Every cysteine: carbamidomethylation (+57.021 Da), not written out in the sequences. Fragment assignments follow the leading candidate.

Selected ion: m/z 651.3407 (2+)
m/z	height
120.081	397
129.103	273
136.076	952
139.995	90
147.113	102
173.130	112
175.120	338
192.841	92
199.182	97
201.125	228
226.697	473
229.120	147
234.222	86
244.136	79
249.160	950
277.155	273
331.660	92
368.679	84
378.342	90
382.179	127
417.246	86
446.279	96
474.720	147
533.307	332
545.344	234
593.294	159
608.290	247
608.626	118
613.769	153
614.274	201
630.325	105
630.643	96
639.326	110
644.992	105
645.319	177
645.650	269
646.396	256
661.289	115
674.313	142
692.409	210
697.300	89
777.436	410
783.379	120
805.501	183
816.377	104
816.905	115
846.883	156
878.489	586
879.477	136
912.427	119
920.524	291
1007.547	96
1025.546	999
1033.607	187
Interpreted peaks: 129.103: y1-H2O; 136.076: Y immonium; 147.113: y1; 249.160: a2; 277.155: b2; 446.279: y4; 533.307: y5; 912.427: y8; 1025.546: y9
Putative IDs:
1. IYLYDTSNGKK, probability 95%
PTMs: none
Protein's organism: Homo sapiens
Observed mass: 1300.667 Da
Residues whose order the peaks leave open: I1-Y2, Y4-T6, N8-K10
Further peaks fit a co-eluting peptide: NTHATTHNAYDLEVIDIFKIER (4+), giving 175.120: y1; 417.246: y3; 545.344: y4; 692.409: y5; 805.501: y6; 920.524: y7; 1033.607: y8

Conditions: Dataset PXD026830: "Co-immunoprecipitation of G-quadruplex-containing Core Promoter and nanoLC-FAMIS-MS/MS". Species: Homo sapiens. Recorded for this sample: strain: HEK293T; material: nuclear extract; extract: pull-down with biotinylated G4-containing core promoter DNA; treatment: vehicle (DMSO). The proteins were cleaved with trypsin. Spectra were acquired by HCD fragmentation; the instrument was Orbitrap Exploris 480.